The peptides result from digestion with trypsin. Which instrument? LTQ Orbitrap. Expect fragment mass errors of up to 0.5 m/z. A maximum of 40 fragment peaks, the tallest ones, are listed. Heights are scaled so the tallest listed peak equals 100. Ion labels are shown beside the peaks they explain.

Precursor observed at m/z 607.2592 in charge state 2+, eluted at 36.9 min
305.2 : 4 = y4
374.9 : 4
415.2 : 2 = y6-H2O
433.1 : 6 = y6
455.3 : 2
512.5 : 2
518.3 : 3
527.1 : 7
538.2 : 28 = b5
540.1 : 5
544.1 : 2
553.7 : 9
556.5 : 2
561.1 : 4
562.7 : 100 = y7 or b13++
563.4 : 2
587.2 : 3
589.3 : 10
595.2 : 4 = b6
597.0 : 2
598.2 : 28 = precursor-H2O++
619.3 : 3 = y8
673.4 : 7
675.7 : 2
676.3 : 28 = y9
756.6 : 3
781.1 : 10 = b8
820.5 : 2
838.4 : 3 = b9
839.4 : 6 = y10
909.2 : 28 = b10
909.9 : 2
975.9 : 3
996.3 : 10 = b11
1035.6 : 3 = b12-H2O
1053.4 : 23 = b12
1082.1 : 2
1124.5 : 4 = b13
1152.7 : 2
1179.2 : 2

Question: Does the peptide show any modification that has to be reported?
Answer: No, none to report.

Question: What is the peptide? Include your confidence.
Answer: YGPGYGGEGASGAA, probability 99%

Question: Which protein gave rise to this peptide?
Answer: Major ampullate spidroin 3C variant 1 (MaSp3C1, A0A8X6USJ2), residues 909 to 922.

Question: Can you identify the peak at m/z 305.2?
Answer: The peak at m/z 305.2 is the ion y4, which here means the last 4 residues (SGAA), charge 1+.

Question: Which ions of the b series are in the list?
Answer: b5, b6, b8, b9, b10, b11, b12 and b13.

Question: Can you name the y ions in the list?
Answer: y4, y6, y8, y9 and y10.